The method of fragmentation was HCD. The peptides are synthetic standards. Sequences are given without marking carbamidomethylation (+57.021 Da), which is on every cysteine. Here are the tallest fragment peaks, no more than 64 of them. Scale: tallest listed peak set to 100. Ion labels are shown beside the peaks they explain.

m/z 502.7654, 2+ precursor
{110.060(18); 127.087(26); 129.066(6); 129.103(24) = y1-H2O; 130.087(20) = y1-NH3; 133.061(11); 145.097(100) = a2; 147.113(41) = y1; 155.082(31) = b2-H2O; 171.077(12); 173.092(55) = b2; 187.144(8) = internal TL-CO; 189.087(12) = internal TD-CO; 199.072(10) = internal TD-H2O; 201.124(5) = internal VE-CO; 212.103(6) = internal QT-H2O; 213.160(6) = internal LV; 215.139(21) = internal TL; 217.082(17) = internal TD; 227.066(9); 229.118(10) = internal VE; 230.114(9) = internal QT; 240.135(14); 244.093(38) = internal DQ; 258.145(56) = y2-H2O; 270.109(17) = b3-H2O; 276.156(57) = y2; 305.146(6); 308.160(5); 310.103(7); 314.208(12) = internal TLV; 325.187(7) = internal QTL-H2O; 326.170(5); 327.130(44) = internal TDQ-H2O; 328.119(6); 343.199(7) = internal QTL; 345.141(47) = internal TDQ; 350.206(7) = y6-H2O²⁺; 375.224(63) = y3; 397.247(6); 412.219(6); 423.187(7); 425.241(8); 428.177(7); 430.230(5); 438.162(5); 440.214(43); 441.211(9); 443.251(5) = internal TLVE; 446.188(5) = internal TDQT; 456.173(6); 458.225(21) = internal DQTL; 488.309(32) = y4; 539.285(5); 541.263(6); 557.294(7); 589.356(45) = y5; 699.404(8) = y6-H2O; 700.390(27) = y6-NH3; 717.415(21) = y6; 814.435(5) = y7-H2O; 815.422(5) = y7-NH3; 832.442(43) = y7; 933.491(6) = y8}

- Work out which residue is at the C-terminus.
  K = lysine.

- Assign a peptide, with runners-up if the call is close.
  ATDQTLVEK
P(correct): 99%